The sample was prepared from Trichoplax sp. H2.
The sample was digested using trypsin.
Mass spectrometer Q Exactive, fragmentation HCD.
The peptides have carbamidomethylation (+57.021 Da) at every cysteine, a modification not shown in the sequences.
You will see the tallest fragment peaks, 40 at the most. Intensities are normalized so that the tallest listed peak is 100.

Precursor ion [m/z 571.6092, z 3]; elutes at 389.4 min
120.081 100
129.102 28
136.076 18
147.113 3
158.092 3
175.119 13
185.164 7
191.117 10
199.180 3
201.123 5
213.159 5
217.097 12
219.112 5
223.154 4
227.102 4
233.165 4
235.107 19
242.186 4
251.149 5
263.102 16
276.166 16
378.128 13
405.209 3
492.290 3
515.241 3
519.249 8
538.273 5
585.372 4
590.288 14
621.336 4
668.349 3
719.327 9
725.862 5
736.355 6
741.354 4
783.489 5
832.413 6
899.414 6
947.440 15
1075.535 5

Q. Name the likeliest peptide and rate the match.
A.
- FDDFLKDLEANETR (confidence 0.99)

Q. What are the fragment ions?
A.
m/z 120.081: imm. F
m/z 158.092: y1-NH3+
m/z 175.119: y1+
m/z 235.107: a2+
m/z 242.186: internal-LK
m/z 263.102: b2+
m/z 276.166: y2+
m/z 378.128: b3+
m/z 405.209: y3+
m/z 519.249: y4+
m/z 538.273: y9++
m/z 590.288: y5+
m/z 668.349: y11++
m/z 719.327: y6+
m/z 725.862: y12++
m/z 832.413: y7+
m/z 947.440: y8+
m/z 1075.535: y9+

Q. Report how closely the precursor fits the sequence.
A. +0.3 ppm, based on a calculated m/z of 571.6091.

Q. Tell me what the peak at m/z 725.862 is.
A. m/z 725.862 is y12++: the last 12 residues (DFLKDLEANETR), charge 2+.

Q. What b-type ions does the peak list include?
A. b2 and b3.